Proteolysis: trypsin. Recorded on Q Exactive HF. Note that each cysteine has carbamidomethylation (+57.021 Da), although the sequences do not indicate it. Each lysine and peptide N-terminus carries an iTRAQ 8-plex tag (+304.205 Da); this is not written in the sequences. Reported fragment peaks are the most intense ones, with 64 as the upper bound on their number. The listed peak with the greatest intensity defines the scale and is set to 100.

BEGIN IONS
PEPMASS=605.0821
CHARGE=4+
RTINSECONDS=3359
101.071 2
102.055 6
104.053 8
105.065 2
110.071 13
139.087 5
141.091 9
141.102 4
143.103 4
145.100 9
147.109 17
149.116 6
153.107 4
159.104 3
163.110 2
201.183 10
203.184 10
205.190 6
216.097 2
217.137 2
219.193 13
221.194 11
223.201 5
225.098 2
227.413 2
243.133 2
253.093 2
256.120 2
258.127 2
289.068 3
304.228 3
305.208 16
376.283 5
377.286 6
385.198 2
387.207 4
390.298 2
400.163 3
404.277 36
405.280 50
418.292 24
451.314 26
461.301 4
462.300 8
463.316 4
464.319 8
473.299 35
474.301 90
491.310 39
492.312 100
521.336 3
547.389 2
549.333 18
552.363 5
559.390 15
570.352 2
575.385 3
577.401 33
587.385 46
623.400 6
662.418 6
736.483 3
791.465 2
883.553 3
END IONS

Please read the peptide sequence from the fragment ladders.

The precursor ion at m/z 605.0821 carries charge 4+, so its neutral mass is 2416.299 Da.

y ladder as read from the C-terminus, with water plus a proton (19.018) as the base:
y1 451.314: +432.296 = K(+304.21)
y2 552.363: +101.049 = T
y3 623.400: +71.037 = A
y4 736.483: +113.083 = L/I
y5 883.553: +147.070 = F
Delta (MH+ - last y): 1533.75 = a stretch of undetermined residues

b-ion ladder, read starting at the N-terminus, from a single proton (1.007):
b1 418.292: +417.285 = L/I with the terminal +304.21
b2 549.333: +131.041 = M
b3 662.418: +113.085 = L/I
b4 791.465: +129.047 = E

b 791.465 plus y 883.553 differs from the neutral mass plus two protons by 743.30 = a stretch of undetermined residues

Reading, N- to C-terminus: LMLE(743.30 Da)FLATK (unresolved stretches are given as masses). L = Leu or Ile.

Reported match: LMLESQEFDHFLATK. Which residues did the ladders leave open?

743.30: SQEFDH, 743.287 by calculation
The peptide's calculated mass is 2416.292 Da.

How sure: 99%
Marked peaks: 101.071 imm Q | 102.055 imm E | 104.053 imm M | 110.071 imm H | 390.298 a1 | 418.292 b1 | 451.314 y1 | 521.336 a2 | 549.333 b2 | 552.363 y2 | 623.400 y3 | 662.418 b3 | 736.483 y4 | 791.465 b4 | 883.553 y5